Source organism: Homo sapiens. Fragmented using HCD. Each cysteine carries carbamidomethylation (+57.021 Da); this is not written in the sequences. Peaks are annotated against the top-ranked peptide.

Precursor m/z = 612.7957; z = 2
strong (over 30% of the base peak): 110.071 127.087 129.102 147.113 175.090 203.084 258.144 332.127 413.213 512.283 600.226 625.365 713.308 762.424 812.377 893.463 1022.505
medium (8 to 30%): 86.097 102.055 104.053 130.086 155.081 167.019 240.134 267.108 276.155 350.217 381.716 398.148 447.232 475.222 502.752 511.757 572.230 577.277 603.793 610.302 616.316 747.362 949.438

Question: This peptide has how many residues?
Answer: It has 10 residues.

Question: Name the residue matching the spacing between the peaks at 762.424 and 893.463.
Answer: The spacing of 131.039 matches methionine (M), whose residue mass is 131.040.

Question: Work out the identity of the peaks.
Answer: 147.11 is y1 +K | 276.16 is y2 +E | 413.21 is y3 +H | 512.28 is y4 +V | 625.37 is y5 +I | 762.42 is y6 +H | 381.72 is y6++ | 893.46 is y7 +M | 447.23 is y7++ | 1022.51 is y8 +E | 511.76 is y8++ | 577.28 is y9++ +M | 203.08 is b2 +AM | 332.13 is b3 +E | 600.23 is b5 +MH | 713.31 is b6 +I | 812.38 is b7 +V | 949.44 is b8 +H | 475.22 is b8++ | 129.10 is y1-H2O | 130.09 is y1-NH3 | 258.14 is y2-H2O | 502.75 is y8-H2O++ | 175.09 is a2 | 572.23 is a5 | 603.79 is p-H2O++ | 267.11 is int. HE | 350.22 is int. HIV | 398.15 is int. EMH | 86.10 is Imm-L/I | 102.06 is Imm-E | 104.05 is Imm-M | 110.07 is Imm-H

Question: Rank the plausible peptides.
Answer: {"AMEMHIVHEK": "99%"}

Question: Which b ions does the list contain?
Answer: b2, b3, b5, b6, b7 and b8.

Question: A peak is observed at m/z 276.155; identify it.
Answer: That's y2 at m/z 276.155, in other words the last 2 residues (EK), charge 1+.